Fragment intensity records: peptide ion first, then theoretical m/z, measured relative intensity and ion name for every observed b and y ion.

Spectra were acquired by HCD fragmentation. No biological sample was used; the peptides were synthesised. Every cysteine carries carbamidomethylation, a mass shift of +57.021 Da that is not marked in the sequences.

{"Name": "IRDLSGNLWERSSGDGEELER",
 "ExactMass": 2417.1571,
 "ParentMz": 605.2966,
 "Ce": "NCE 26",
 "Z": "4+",
 "peaks": [[175.119, 9, "y1"], [209.126, 2, "y3^2+"], [273.648, 1, "y4^2+"], [304.162, 13, "y2"], [366.680, 1, "y6^2+"], [378.704, 7, "b7^2+"], [417.246, 27, "y3"], [435.246, 7, "b8^2+"], [498.303, 3, "b4"], [517.234, 3, "y13^3+"], [528.285, 9, "b9^2+"], [546.288, 41, "y4"], [554.929, 2, "y14^3+"], [585.336, 5, "b5"], [617.787, 7, "y11^2+"], [642.357, 9, "b6"], [670.857, 2, "b11^2+"], [675.331, 6, "y5"], [682.308, 47, "y12^2+"], [732.352, 9, "y6"], [756.400, 54, "b7"], [757.889, 4, "b13^2+"], [775.348, 100, "y13^2+"], [786.400, 6, "b14^2+"], [831.890, 11, "y14^2+"], [843.913, 17, "b15^2+"], [847.379, 1, "y7"], [869.484, 20, "b8"], [872.424, 18, "b16^2+"], [888.911, 1, "y15^2+"], [904.401, 1, "y8"], [936.945, 15, "b17^2+"], [1001.467, 5, "b18^2+"]]}

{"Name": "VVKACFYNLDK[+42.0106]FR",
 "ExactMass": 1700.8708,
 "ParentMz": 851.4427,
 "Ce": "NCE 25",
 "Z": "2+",
 "peaks": [[175.119, 2, "y1"], [199.144, 4, "b2"], [322.187, 4, "y2"], [327.239, 4, "b3"], [398.276, 14, "b4"], [492.293, 12, "y3"], [558.307, 8, "b5"], [607.320, 7, "y4"], [705.375, 7, "b6"], [720.404, 6, "y5"], [752.374, 100, "y11^2+"], [801.909, 13, "y12^2+"], [834.447, 13, "y6"], [868.439, 4, "b7"], [997.510, 16, "y7"], [1095.566, 3, "b9"], [1144.579, 18, "y8"], [1210.593, 6, "b10"], [1304.609, 31, "y9"], [1375.646, 37, "y10"], [1380.698, 1, "b11"], [1503.741, 7, "y11"], [1527.766, 1, "b12"]]}

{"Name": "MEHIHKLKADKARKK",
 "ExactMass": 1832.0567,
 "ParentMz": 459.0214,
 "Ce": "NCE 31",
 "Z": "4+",
 "peaks": [[147.113, 12, "y1"], [261.090, 14, "b2"], [315.724, 32, "y5^2+"], [324.650, 5, "b5^2+"], [388.697, 15, "b6^2+"], [395.931, 8, "y10^3+"], [398.149, 17, "b3"], [408.756, 9, "y7^2+"], [441.617, 21, "y11^3+"], [472.804, 23, "y8^2+"], [479.312, 22, "y12^3+"], [502.346, 20, "y4"], [509.287, 5, "b8^2+"], [511.233, 5, "b4"], [524.998, 100, "y13^3+"], [529.346, 32, "y9^2+"], [544.805, 5, "b9^2+"], [562.991, 23, "b14^3+"], [568.013, 69, "y14^3+"], [593.393, 21, "y10^2+"], [602.319, 13, "b10^2+"], [630.441, 7, "y5"], [661.923, 28, "y11^2+"], [718.465, 20, "y12^2+"], [745.468, 5, "y6"], [816.505, 12, "y7"]]}

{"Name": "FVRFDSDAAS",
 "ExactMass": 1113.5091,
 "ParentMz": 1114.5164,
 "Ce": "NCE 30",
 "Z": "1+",
 "peaks": [[403.245, 15, "b3"], [665.341, 58, "b5"], [867.400, 100, "b7"], [868.380, 7, "y8"], [938.437, 6, "b8"], [1009.474, 23, "b9"]]}

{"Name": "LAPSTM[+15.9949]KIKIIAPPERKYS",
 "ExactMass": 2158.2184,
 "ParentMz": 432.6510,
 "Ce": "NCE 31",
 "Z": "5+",
 "peaks": [[106.050, 10, "y1"], [185.128, 26, "b2"], [269.113, 3, "y2"], [277.158, 4, "y4^2+"], [390.206, 12, "y6^2+"], [434.591, 3, "y11^3+"], [438.732, 100, "y7^2+"], [470.261, 2, "b5"], [474.251, 19, "y8^2+"], [493.299, 3, "b14^3+"], [493.789, 6, "b9^2+"], [530.793, 9, "y9^2+"], [550.331, 17, "b10^2+"], [553.309, 4, "y4"], [563.996, 1, "y14^3+"], [587.335, 7, "y10^2+"], [588.346, 2, "b16^3+"], [597.678, 5, "y15^3+"], [626.689, 12, "y16^3+"], [651.382, 6, "y11^2+"], [659.040, 2, "y17^3+"], [682.352, 5, "y5"], [707.924, 1, "y12^2+"], [771.972, 1, "y13^2+"], [779.405, 39, "y6"], [876.457, 32, "y7"], [947.495, 10, "y8"], [1060.579, 3, "y9"]]}